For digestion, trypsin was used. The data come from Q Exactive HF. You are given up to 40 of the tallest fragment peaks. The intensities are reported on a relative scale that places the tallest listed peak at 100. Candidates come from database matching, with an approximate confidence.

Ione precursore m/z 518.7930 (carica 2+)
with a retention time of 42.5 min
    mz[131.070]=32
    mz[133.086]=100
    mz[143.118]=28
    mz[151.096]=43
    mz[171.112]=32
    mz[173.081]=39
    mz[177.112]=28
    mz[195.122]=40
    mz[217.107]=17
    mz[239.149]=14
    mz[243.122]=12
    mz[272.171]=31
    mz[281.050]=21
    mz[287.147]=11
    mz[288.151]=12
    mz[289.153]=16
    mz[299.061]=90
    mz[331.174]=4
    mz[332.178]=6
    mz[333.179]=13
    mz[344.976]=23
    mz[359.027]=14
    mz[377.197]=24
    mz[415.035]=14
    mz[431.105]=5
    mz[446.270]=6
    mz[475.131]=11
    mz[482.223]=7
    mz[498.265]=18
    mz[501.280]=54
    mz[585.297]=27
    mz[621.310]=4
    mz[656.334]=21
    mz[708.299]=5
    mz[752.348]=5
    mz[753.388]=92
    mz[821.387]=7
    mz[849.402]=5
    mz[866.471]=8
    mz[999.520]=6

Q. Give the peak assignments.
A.
* 753.388 = y7
* 171.112 = b2
* 272.171 = y2
* 143.118 = a2
* 585.297 = y5
* 377.197 = y7(2+)
* 656.334 = y6
* 498.265 = y4
* 866.471 = y8
* 482.223 = int PASPE

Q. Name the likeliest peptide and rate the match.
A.
* AVLPASPEPR, probability 99%

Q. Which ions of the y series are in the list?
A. y2, y4, y5, y6, y7 and y8.

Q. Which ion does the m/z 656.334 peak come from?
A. The annotation at m/z 656.334 is y6, which stands for the last 6 residues (ASPEPR), charge 1+.

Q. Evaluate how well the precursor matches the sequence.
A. From the calculated m/z, 518.7929, an error of +0.1 ppm follows.

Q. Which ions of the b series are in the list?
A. b2.